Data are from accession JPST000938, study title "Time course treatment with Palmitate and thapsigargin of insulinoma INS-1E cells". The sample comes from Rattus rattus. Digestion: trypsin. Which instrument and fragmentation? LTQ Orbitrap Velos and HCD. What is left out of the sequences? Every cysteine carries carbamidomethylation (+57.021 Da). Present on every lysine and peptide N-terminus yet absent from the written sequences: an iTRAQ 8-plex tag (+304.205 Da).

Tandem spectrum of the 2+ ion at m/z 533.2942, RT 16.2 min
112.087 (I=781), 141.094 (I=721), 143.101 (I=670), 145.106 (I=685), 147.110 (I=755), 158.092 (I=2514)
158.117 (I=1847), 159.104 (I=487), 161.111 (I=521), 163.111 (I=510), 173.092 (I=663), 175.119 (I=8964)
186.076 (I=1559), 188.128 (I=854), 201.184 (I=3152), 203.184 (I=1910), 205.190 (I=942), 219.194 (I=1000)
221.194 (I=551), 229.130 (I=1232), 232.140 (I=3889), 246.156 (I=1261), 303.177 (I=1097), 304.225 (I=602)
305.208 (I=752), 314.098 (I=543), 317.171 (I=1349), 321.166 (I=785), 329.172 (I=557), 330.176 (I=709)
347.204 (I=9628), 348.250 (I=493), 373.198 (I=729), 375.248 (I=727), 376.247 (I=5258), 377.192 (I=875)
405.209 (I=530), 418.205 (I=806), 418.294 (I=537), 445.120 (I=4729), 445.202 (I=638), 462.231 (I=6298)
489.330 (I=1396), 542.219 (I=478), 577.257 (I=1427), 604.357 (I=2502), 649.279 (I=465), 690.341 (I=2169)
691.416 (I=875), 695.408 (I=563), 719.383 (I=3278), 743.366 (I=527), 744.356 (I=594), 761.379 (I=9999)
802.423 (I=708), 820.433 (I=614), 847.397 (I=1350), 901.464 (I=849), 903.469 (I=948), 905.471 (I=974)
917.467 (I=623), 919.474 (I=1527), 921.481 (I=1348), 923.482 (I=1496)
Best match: ALDDTAR
Match confidence: firm, 99%
Modifications: only the fixed ones | Error: -2.9 ppm | Matched intensity: 48%
Assigned peaks:
112.087	immonium R-NH3
158.092	y1-NH3
173.092	TA internal
175.119	y1
229.130	y2-NH3
246.156	y2
305.208	intact tag
330.176	y3-NH3
347.204	y3
348.250	a1
376.247	b1
445.202	y4-NH3
462.231	y4
489.330	b2
577.257	y5
604.357	b3
690.341	y6
719.383	b4
802.423	b5-H2O
820.433	b5